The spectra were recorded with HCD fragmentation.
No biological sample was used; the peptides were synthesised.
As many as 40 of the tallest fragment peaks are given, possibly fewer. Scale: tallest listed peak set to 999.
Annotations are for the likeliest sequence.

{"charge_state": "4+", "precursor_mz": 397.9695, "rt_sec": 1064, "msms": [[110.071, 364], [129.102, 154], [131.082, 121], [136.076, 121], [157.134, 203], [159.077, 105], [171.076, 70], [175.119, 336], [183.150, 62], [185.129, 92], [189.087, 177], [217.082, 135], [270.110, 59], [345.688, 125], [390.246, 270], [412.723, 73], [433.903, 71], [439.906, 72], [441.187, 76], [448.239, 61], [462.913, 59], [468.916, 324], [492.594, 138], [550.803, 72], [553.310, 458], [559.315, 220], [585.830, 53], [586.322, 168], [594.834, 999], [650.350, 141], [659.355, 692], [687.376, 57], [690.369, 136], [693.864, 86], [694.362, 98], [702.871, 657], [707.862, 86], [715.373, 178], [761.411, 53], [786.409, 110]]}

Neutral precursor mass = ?
Neutral mass = 4 × (m/z − 1.00728) = 1587.849 Da.

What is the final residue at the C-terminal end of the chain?
Arginine (R).

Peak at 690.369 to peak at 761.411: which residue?
Gap: 71.042 | Match: alanine (A) | Residue mass: 71.037

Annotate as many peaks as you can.
175.119: y1, 390.246: y3, 553.310: y4, 690.369: y5, 345.688: y5(2+), 761.411: y6, 559.315: y9(2+), 594.834: y10(2+), 659.355: y11(2+), 439.906: y11(3+), 702.871: y12(2+), 468.916: y12(3+), 492.594: y13(3+), 185.129: b2, 715.373: b7, 550.803: y9-17(2+), 585.830: y10-18(2+), 586.322: y10-17(2+), 650.350: y11-18(2+), 693.864: y12-18(2+), 694.362: y12-17(2+), 157.134: a2, 687.376: a7, 131.082: internal-AS-28, 159.077: internal-AS, 189.087: internal-SE-28, 217.082: internal-SE, 110.071: imm H, 136.076: imm Y

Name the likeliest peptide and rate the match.
1. IASEASRLAHYSKR (prob. 0.99)

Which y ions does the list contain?
y1, y3, y4, y5, y6, y9, y10, y11, y12 and y13.

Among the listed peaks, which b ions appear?
b2 and b7.